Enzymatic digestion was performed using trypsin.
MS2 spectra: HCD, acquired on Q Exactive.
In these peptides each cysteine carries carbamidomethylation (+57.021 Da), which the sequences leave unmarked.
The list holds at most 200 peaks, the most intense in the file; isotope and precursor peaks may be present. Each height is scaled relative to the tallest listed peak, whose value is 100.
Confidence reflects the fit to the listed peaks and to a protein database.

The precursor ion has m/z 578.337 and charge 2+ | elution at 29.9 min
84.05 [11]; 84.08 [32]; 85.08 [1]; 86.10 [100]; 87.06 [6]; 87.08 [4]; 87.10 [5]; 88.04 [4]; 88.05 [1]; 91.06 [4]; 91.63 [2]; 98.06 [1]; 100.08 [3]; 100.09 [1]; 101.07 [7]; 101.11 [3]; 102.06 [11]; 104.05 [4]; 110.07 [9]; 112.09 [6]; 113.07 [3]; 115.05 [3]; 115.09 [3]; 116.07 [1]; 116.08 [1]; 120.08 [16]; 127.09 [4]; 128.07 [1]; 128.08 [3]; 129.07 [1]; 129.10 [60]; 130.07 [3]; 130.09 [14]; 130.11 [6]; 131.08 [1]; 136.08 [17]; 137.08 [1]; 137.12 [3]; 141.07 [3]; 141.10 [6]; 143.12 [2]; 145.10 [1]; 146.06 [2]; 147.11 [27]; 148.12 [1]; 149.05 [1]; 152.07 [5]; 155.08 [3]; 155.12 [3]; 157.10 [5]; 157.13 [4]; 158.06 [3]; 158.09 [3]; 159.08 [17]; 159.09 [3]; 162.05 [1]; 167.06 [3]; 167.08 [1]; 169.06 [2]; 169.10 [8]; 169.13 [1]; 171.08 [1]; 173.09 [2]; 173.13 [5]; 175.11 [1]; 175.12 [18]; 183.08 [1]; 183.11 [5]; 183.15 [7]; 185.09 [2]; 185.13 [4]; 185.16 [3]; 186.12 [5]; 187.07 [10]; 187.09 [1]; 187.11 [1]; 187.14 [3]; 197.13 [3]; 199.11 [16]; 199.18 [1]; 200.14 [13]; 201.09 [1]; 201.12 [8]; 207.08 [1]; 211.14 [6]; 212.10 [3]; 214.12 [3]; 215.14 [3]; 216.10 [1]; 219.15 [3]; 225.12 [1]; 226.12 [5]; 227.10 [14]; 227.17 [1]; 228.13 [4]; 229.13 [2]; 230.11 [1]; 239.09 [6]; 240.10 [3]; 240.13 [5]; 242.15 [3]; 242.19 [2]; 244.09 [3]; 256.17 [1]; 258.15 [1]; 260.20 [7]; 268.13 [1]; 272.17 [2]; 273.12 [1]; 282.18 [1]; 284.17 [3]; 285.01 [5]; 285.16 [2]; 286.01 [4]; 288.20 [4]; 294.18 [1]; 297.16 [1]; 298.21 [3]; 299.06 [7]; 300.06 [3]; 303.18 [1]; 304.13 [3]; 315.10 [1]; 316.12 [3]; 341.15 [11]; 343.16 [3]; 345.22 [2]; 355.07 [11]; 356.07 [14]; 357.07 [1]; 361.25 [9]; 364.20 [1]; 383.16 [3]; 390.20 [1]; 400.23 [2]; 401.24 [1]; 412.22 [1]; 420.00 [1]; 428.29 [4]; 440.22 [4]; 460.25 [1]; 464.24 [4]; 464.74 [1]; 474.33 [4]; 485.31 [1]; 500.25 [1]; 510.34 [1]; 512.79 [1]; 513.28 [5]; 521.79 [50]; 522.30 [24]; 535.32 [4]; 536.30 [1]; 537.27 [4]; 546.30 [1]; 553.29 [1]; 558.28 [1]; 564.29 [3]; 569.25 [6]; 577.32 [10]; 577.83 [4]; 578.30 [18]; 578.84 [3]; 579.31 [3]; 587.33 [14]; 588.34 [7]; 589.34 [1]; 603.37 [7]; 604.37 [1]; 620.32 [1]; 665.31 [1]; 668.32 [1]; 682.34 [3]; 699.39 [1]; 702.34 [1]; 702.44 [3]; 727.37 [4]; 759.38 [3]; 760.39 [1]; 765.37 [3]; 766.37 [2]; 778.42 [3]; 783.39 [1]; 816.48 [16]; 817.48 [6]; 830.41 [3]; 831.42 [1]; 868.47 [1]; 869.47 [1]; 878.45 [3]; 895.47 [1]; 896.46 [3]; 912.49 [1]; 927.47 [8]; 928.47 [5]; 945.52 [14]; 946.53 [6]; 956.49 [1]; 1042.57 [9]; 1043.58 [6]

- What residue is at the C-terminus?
  Lysine, symbol K.

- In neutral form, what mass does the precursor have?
  1154.659 Da, calculated as (m/z − 1.00728) × 2.

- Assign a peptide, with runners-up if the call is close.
  IPENVEITLK
Probability: 0.99

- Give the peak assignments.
  84.05 imm E-H2O | 84.08 imm K-NH3 | 85.08 imm K-NH3 13C | 86.10 imm L/I | 87.06 imm N | 87.10 imm L/I 13C | 101.11 imm K | 102.06 imm E | 129.10 y1-H2O | 130.09 y1-NH3 | 130.11 y1-H2O 13C | 147.11 y1 | 148.12 y1 13C | 183.15 a2 | 211.14 b2 | 242.19 y2-H2O | 260.20 y2 | 341.15 PEN internal | 343.16 ENV internal | 361.25 y3 | 400.23 y7-NH3++ | 440.22 PENV internal | 474.33 y4 | 512.79 y9-H2O++ | 513.28 y9-NH3++ | 521.79 y9++ | 522.30 y9++ 13C | 569.25 PENVE internal | 603.37 y5 | 665.31 b6-NH3 | 682.34 b6 | 702.44 y6 | 816.48 y7 | 817.48 y7 13C | 945.52 y8 | 946.53 y8 13C | 1042.57 y9 | 1043.58 y9 13C

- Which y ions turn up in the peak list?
  y1, y2, y3, y4, y5, y6, y7, y8 and y9.

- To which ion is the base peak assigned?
  m/z 86.10 is imm L/I: the immonium ion of leucine or isoleucine.